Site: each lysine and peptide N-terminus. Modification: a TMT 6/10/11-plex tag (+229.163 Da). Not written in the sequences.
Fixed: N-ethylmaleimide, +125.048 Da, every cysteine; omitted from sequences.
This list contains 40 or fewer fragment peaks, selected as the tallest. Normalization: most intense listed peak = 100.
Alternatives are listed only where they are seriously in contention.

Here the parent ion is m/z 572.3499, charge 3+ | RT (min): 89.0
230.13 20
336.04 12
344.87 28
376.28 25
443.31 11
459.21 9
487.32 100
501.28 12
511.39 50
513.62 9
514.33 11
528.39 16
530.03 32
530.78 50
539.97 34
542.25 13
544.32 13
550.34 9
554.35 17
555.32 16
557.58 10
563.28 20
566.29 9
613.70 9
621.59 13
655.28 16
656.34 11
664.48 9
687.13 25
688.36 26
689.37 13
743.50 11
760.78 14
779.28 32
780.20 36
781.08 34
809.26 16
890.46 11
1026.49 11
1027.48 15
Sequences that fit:
1. QDIVLSGHFIK 65%
Measured neutral mass: 1714.028 Da
Explained peaks:
* 376.28 = y1
* 443.31 = b6^2+
* 459.21 = y6^2+
* 539.97 = b8^2+
* 613.70 = b9^2+ or y9-17^2+

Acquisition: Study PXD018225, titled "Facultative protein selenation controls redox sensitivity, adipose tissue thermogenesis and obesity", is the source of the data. The sample originates from Mus musculus. Enzymatic digestion was performed using trypsin. The peptide ions were fragmented by CID; the mass spectrometer was LTQ Orbitrap Velos. MS2 resolution: low (0.5 m/z tolerance).